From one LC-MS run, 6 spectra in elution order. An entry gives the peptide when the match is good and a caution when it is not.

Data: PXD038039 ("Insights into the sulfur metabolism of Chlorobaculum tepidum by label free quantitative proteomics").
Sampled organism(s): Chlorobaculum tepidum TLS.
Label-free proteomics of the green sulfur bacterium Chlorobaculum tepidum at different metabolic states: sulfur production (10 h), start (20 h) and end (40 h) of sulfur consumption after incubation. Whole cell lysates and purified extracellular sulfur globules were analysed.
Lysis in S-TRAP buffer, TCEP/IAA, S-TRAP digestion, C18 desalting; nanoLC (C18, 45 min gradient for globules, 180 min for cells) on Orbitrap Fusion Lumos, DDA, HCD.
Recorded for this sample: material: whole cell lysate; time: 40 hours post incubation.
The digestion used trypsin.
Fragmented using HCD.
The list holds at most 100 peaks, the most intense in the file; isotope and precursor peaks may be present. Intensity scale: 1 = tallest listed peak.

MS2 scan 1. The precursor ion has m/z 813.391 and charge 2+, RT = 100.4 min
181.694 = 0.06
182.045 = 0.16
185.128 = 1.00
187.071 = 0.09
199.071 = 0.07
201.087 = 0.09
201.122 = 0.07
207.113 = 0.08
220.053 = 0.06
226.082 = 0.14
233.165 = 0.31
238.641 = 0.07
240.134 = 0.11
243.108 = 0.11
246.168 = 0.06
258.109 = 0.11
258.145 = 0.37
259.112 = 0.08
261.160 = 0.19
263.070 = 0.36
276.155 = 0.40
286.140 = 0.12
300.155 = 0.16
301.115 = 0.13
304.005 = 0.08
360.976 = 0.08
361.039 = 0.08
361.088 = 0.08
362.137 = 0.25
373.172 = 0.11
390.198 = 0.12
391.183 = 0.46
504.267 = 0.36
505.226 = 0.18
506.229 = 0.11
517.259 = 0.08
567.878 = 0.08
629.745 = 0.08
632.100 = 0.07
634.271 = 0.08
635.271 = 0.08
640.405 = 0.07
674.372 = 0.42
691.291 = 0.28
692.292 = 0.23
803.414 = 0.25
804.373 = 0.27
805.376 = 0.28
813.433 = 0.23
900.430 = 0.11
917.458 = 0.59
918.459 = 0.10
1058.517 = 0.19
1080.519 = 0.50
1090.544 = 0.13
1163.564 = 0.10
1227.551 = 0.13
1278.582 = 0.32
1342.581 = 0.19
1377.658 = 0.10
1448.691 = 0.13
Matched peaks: y2 +EK = 276.155, y3 +D = 391.183, y4 +I = 504.267, y6 +GL = 674.372, y7 +E = 803.414, y8 +N = 917.458, y9 +Y = 1080.519, y10 +M[Oxidation] = 1227.551, y11 +D = 1342.581, b2 +IA = 185.128, y2-H2O = 258.145, y3-H2O = 373.172, y8-NH3 = 900.430, y10-CH4SO = 1163.564, y11-CH4SO = 1278.582, y12-CH4SO = 1377.658, y13-CH4SO = 1448.691, b10-CH4SO = 1058.517, internal-EG = 187.071, internal-DM[Oxidation] = 263.070, internal-AVD = 286.140, internal-EGL = 300.155, internal-NEG = 301.115, internal-VDM[Oxidation] = 362.137, y8 isotope = 918.459
Match: IAVDM[Oxidation]YNEGLIDEK
Chance of being right: 99%

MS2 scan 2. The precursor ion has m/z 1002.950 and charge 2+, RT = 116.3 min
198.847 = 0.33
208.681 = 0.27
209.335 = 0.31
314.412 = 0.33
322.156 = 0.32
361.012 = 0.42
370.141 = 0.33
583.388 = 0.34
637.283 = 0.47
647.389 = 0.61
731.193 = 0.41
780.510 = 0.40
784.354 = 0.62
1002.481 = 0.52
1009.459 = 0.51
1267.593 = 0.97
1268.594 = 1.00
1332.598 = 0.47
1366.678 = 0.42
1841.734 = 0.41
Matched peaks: y6 = 637.283, y7 +F = 784.354, y9 +PQ = 1009.459, b18-NH3 = 1841.734
Match: ENAVGGSFFSPQFSSNSDK
Chance of being right: 60%

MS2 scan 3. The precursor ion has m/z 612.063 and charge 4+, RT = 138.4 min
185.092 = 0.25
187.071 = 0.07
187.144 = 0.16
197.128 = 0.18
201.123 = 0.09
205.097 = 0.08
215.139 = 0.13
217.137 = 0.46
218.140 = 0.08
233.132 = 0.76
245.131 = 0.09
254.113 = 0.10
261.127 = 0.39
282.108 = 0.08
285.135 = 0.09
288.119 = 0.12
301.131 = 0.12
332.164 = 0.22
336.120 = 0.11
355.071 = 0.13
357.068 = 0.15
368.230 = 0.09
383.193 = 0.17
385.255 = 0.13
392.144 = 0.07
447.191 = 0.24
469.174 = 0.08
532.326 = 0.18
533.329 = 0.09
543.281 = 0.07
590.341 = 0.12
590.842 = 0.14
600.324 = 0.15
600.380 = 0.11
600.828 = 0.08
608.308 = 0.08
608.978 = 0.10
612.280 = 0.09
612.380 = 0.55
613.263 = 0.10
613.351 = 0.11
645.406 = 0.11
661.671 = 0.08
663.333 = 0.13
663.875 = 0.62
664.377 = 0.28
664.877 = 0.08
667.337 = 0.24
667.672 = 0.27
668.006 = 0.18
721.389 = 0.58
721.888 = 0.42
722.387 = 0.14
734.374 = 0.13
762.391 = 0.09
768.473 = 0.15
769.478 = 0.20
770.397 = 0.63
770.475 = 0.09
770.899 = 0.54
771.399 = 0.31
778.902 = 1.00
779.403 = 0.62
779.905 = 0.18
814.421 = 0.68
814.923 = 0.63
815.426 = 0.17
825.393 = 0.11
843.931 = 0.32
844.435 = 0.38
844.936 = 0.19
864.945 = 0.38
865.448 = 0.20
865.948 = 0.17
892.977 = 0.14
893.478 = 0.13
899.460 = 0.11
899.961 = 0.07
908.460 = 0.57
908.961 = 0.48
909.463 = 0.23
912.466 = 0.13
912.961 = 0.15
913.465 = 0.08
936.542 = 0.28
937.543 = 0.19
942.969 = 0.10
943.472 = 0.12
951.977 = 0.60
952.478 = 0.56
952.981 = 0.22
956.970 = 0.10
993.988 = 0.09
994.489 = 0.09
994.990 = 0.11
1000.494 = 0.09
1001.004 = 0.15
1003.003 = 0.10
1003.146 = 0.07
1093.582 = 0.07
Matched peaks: y10++ = 600.324, y13++ +PQD = 770.397, y14++ +F = 843.931, y15++ +H = 912.466, y16++ +Y = 993.988, y18+++ +TI = 734.374, b2 +ML = 245.131, a2 = 217.137, a2 isotope = 218.140, y10++ isotope = 600.828, y13++ isotope = 770.899, y13++ 2nd isotope = 771.399, y14++ isotope = 844.435, y14++ 2nd isotope = 844.936, y15++ isotope = 912.961, y15++ 2nd isotope = 913.465, y16++ isotope = 994.489, y16++ 2nd isotope = 994.990
Match: MLTIYHFPQDEAALREQLNR
Chance of being right: 90%
Probably co-isolated: M[Oxidation]LADPSSTADDFSRPGHIFPLR, 4+, precursor 612.30. Ions: b2 = 261.127, b3 = 332.164, y3 = 385.255, b4 = 447.191, y4 = 532.326, y5 = 645.406, y8 = 936.542

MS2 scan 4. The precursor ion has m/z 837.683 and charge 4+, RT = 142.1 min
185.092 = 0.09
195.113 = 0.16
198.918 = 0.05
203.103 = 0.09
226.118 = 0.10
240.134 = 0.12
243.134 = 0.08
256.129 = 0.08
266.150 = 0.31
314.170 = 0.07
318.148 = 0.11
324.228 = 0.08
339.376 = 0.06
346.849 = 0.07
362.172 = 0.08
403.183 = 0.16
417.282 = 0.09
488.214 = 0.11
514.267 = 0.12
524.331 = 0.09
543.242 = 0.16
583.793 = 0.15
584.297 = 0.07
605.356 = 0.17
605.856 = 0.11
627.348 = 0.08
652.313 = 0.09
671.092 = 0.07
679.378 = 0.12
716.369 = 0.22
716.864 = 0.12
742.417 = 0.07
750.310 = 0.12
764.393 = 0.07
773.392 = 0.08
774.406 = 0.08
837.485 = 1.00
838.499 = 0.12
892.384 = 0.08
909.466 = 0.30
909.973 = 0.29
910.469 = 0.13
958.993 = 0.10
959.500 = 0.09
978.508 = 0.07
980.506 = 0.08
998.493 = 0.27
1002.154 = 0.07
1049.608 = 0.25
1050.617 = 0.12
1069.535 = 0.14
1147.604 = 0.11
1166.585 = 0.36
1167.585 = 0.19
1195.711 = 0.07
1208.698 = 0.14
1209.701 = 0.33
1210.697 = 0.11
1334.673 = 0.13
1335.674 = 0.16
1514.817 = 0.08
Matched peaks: y4 = 417.282, y6 +FD = 679.378, y9 +GFD = 998.493, y10 +A = 1069.535, y11 +P = 1166.585, y11++ = 583.793, y13 +PA = 1334.673, y14++ +P = 716.369, b2 +TT = 203.103, b4 +AE = 403.183, b7 +LKE = 773.392, b10 +FLN = 1147.604, b14 = 1514.817, b17++ +TSD = 909.466, b18++ +V = 958.993, b2-H2O = 185.092, b3-H2O = 256.129, b6-NH3++ = 314.170, internal-PP = 195.113, internal-PAG = 226.118, internal-PAA = 240.134, internal-EL = 243.134, internal-PPA = 266.150, internal-PAGFD = 488.214, internal-PAATSD = 543.242, y11++ isotope = 584.297, y14++ isotope = 716.864, b17++ isotope = 909.973, b17++ 2nd isotope = 910.469, b18++ isotope = 959.500, y11 isotope = 1167.585, y13 isotope = 1335.674
Match: TTAELKEFLNKPAATSDVPPAPAGFDFDAAKK
Chance of being right: 90%

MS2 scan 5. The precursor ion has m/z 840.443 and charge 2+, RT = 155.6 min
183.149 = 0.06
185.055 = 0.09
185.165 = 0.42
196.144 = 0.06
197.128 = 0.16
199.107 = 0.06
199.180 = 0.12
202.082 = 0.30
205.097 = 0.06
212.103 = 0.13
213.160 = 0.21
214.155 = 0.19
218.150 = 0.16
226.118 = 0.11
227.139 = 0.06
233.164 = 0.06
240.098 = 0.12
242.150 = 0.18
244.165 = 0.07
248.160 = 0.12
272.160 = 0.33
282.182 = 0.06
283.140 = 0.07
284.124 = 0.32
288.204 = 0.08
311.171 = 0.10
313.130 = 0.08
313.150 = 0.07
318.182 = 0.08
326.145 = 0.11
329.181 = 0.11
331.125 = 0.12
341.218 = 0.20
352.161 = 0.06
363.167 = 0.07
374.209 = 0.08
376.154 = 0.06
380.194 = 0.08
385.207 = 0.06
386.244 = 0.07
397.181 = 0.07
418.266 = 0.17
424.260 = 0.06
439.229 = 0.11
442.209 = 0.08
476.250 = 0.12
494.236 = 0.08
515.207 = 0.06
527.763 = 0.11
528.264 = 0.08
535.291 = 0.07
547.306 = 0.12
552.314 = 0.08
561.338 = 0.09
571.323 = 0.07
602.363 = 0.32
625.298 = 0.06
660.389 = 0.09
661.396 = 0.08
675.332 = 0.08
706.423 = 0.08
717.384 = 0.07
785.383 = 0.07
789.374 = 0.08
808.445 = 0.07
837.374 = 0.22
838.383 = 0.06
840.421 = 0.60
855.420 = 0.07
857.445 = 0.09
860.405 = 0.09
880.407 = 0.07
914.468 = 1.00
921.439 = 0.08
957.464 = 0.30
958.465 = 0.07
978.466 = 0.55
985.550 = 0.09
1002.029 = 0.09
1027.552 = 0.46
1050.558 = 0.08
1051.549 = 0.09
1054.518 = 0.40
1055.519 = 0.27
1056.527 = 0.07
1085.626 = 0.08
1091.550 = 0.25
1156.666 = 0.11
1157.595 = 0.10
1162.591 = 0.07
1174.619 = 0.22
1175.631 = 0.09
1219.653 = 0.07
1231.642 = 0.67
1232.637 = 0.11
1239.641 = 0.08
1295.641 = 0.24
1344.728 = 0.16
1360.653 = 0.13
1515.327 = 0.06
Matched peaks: y2 +IR = 288.204, y5 +SNI = 602.363, y6 +D = 717.384, y8 +GM[Oxidation] = 921.439, y9 +G = 978.466, y10 +I = 1091.550, y12 +GF = 1295.641, b3 +TGI = 272.160, y8-CH4SO = 857.445, y9-CH4SO = 914.468, y10-CH4SO = 1027.552, y11-CH4SO = 1174.619, y12-CH4SO = 1231.642, y13-CH4SO = 1344.728, b5-H2O = 424.260, b6-H2O = 571.323, a3 = 244.165, precursor-CH4SO++ = 808.445, y11-CH4SO isotope = 1175.631, y12-CH4SO isotope = 1232.637
Match: TGIIGFIGGM[Oxidation]DSNIIR
Chance of being right: 99%

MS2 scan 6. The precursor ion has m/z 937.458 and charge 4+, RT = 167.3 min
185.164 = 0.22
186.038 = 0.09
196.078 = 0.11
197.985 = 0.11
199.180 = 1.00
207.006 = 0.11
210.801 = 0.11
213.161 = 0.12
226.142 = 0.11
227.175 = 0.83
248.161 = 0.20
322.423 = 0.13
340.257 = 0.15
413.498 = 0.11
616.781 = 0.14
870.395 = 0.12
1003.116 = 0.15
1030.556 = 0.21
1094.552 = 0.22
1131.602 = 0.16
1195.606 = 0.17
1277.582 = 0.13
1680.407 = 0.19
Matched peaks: y2 +TK = 248.161, y9 = 1094.552, y10 +T = 1195.606, b2 +LI = 227.175, b3 +I = 340.257, y9-CH4SO = 1030.556, y10-CH4SO = 1131.602, a2 = 199.180, internal-IV-CO = 185.164, internal-IV = 213.161
Match: LIIVVDDEDREDEGDFIAAAEHVTPEM[Oxidation]VNFITK
Chance of being right: 60%